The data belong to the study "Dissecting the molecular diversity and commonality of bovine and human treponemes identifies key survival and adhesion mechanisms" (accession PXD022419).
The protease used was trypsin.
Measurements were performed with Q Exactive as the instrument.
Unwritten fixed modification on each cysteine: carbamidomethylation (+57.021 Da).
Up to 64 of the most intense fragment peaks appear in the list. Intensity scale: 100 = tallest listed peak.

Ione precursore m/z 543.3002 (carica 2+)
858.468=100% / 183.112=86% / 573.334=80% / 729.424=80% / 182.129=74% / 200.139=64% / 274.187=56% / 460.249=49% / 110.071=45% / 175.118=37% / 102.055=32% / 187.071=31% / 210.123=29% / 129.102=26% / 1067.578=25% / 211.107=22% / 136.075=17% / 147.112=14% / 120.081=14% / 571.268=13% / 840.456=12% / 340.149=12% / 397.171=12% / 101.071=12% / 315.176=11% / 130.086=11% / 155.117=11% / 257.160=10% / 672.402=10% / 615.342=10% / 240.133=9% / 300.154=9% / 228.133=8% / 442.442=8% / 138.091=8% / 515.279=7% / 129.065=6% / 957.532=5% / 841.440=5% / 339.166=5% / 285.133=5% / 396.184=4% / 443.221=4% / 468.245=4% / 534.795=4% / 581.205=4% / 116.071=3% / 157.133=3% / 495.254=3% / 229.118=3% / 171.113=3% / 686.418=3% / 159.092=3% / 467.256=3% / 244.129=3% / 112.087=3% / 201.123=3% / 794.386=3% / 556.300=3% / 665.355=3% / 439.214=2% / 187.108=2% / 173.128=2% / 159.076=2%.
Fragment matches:
- 858.468: y8+
- 573.334: y5+
- 729.424: y7+
- 200.139: a2+
- 274.187: y2+
- 460.249: y4+
- 175.118: y1+
- 102.055: Imm-E
- 187.071: internal EG
- 210.123: b2-H2O+
- 211.107: b2-NH3+
- 840.456: y8-H2O+
- 340.149: b3-NH3+
- 397.171: b4-NH3+
- 101.071: a1+
- 257.160: y2-NH3+
- 672.402: y6+
- 300.154: internal LGE
- 228.133: b2+
- 957.532: y9+
- 841.440: y8-NH3+
- 339.166: b3-H2O+
- 396.184: b4-H2O+
- 443.221: y4-NH3+
- 495.254: b5-H2O+
- 229.118: internal VE
- 171.113: internal LG
- 112.087: Imm-R-NH3
- 201.123: internal VE-CO
- 665.355: b7-H2O+
- 159.076: internal EG-CO
Peptide candidates:
* QVEGVLGEVR (confidence 0.99)
Modified residues: none; Theoretical neutral mass: 1084.5877 Da; Bonds covered: 8 of 9; Precursor neutral mass: 1084.586 Da; Residues whose order the peaks leave open: G7-E8